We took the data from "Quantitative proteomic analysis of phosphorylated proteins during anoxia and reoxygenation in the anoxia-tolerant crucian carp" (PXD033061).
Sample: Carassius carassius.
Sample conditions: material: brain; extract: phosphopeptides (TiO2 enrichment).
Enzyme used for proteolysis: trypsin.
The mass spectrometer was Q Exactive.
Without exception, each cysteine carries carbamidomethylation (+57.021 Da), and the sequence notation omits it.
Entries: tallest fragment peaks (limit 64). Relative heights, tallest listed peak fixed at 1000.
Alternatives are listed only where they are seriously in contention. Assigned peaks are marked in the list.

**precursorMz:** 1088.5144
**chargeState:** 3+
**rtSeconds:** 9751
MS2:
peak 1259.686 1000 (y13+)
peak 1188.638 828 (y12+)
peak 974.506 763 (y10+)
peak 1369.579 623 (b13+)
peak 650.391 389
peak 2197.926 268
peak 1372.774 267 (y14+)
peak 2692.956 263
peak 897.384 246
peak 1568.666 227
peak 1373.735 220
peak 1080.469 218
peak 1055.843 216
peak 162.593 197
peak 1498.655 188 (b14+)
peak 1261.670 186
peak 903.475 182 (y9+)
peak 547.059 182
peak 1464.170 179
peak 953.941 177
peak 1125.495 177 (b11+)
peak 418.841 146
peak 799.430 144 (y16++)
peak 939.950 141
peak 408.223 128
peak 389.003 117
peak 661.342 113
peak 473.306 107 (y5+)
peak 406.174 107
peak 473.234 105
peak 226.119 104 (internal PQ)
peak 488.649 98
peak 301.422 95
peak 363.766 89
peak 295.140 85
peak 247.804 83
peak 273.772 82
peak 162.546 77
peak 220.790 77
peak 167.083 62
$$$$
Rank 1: HSHMSSSGSINMLES(+79.97)PQLATLADDVTAALAK isolated at M+1, 85%
Modified residues: phosphorylation on S15; Intensity explained: 49%; Cleavages seen: 10 of 30; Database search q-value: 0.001; Measured neutral mass: 3262.521 Da (M+1 peak)